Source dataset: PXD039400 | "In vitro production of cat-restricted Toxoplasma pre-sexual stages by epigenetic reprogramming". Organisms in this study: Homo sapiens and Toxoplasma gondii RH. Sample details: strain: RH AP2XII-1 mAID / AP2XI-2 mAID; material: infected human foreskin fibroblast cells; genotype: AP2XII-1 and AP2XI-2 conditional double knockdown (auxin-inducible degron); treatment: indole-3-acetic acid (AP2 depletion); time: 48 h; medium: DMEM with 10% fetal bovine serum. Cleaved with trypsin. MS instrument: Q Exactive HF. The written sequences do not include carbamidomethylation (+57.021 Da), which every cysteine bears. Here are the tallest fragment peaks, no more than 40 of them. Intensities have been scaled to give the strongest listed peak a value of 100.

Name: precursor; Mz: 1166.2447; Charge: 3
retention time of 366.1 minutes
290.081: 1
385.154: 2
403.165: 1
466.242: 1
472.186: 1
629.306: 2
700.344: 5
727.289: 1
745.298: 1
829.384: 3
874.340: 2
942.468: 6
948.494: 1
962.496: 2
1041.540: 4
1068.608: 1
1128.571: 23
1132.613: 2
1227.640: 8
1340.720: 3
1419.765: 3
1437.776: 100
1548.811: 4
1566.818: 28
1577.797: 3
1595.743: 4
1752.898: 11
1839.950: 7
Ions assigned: 948.494 y8, 1132.613 y10, 1577.797 y15, 962.496 b9, 1595.743 b16, 466.242 y8-NH3^2, 942.468 y18-H2O^2
Peptide call: KYGLDATNVGDEGGFAPNISGATEALDLLM[Oxidation]EAIK (60%)
Measured neutral mass: 3495.712 Da